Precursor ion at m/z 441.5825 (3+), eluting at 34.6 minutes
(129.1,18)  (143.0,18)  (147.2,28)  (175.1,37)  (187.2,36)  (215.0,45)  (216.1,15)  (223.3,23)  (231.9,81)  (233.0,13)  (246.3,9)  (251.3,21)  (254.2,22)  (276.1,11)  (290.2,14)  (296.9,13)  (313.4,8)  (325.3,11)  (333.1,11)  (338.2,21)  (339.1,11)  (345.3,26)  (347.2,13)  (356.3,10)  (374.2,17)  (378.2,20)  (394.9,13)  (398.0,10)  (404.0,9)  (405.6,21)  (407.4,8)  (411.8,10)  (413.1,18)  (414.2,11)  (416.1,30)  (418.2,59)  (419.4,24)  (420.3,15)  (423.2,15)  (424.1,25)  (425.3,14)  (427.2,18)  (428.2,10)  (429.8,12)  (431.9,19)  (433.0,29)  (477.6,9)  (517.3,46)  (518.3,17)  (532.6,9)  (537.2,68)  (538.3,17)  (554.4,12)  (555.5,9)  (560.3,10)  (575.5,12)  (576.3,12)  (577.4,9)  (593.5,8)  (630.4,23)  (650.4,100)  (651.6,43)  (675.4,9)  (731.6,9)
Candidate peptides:
1) HLH(cam)FTLVKDR, probability 75%
Observed mass: 1321.726 Da
Peaks accounted for:
| m/z | ion |
|---|---|
| 175.1 | y1 |
| 290.2 | y2 |
| 418.2 | y3 |
| 517.3 | y4 |
| 630.4 | y5 |
| 537.2 | y8^2 |
| 593.5 | y9^2 |
| 347.2 | b5^2 |
| 231.9 | b5^3 |
| 427.2 | b3-H2O |
| 419.4 | y3 iso1 |
| 518.3 | y4 iso1 |

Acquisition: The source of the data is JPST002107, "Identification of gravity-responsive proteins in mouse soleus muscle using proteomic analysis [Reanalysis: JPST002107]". The sample material stems from Mus musculus. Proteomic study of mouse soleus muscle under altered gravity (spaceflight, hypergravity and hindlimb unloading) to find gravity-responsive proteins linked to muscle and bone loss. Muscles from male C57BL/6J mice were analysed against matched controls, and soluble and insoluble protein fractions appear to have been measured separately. Recorded for this sample: strain: C57BL/6J; material: soleus muscle; treatment: spaceflight. Proteins were digested with trypsin. The instrument used was LTQ Orbitrap Elite. Fragment tolerance: 0.5 m/z.